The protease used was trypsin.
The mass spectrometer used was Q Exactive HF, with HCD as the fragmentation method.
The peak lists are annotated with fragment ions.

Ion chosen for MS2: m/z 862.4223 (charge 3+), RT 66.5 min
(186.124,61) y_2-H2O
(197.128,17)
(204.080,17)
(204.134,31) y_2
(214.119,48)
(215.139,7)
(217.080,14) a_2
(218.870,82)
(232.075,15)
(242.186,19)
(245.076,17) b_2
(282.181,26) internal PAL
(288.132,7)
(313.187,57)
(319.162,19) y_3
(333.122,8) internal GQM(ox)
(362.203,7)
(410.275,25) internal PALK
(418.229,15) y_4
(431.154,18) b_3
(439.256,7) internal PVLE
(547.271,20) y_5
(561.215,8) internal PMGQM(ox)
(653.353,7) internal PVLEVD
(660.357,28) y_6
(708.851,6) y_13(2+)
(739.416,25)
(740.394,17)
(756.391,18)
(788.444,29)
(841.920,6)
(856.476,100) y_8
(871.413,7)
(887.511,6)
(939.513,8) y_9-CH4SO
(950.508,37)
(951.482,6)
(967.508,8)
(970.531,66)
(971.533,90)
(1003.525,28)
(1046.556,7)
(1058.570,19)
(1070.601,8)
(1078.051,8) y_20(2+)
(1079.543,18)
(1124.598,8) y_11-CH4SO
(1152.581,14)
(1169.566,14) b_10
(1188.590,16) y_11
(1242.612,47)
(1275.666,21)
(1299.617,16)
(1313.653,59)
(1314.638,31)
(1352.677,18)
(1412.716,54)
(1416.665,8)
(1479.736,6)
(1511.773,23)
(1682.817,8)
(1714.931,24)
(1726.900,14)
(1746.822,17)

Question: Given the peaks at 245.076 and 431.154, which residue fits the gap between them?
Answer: The interval measures 186.078 and matches tryptophan (W), residue mass 186.079.

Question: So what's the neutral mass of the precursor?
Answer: The m/z less the proton mass (1.00728), all multiplied by 3, is 2584.245 Da.

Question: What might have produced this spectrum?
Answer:
1. DEWPALKPTMPMGQM(ox)PVLEVDGK [99%]